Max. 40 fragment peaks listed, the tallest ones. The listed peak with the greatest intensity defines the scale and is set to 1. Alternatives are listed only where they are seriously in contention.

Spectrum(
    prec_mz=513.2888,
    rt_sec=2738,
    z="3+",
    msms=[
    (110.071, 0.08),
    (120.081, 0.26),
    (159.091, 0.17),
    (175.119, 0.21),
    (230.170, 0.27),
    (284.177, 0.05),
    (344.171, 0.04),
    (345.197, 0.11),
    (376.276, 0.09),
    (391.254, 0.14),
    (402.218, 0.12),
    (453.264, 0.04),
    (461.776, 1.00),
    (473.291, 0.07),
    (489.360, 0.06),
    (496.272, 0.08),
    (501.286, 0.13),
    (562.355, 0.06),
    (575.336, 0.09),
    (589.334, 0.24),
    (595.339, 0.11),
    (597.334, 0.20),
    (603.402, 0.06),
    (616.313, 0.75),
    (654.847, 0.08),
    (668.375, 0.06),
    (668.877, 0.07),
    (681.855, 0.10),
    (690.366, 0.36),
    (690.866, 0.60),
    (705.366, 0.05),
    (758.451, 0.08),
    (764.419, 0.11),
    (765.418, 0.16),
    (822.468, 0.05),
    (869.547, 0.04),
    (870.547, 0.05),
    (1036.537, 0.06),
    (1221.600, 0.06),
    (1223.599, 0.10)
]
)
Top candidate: (tmt)-DGVDFGK(tmt)WR, secure
Modified residues: a TMT 6/10/11-plex tag on the N-terminus and a TMT 6/10/11-plex tag on K7
Elemental formula: C65[13C]8H110N16[15N]2O18
Calculated mass: 1536.8455 Da
Mass error: -0.6 ppm
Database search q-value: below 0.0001
Observed mass: 1536.845 Da
Order not shown by the fragments: F5-K7
Labelled peaks: y5 2+ (461.776), b4 (616.313), whole tag (230.170), immonium F (120.081), b7 2+ (589.334), y1 (175.119), y8 2+ (597.334), immonium W (159.091), b3 (501.286), b2 (402.218), b1 (345.197), y4-NH3 (758.451), a3 (473.291), int(FGK(tmt)) (562.355), y5-NH3 2+ (453.264), y2-NH3 (344.171)

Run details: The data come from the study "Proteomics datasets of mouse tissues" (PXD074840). Origin (species): Mus musculus. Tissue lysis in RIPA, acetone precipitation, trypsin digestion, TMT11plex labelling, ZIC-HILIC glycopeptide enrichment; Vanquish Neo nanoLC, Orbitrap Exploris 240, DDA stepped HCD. Recorded for this sample: strain: C57BL/6N; sex: male and female mixed in TMT set. Proteins were cut into peptides with trypsin. MS2 spectra: HCD, acquired on Orbitrap Exploris 240.